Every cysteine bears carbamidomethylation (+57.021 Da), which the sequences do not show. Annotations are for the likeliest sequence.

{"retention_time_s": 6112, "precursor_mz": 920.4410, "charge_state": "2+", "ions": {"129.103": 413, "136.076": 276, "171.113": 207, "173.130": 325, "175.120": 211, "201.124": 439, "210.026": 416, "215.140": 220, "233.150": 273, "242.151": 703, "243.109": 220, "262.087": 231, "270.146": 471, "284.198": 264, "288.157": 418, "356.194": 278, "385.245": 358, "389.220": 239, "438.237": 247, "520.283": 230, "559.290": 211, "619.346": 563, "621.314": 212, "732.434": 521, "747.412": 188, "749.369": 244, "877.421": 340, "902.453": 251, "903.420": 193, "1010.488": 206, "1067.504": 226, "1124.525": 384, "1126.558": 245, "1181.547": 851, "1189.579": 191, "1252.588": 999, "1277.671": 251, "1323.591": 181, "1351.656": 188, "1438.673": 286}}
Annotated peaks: 175.12 is y1 +R, 520.28 is y4 +TPF, 747.41 is y6 +VQ, 1277.67 is y11, 262.09 is b2 +TC
Match: TCEATGTWSVVQTPFR
Match probability: 90%
Modifications: only the fixed ones
Precursor mass error: +2.9 ppm
Source protein: Uncharacterized protein (NEMVEDRAFT_v1g209643, A7SBC1)
Organism: Nematostella vectensis
Precursor neutral mass: 1838.867 Da
Residues whose order the peaks leave open: T1-C2, E3-T5, G6-V10, V11-Q12, T13-F15

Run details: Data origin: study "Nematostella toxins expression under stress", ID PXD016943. Material from Nematostella vectensis was analysed. Sample details: material: whole polyps (3 females pooled); strain: North Carolina population; treatment: control (20 °C, normal conditions). Proteins were subjected to digestion with trypsin. Run on Q Exactive, fragmented with HCD.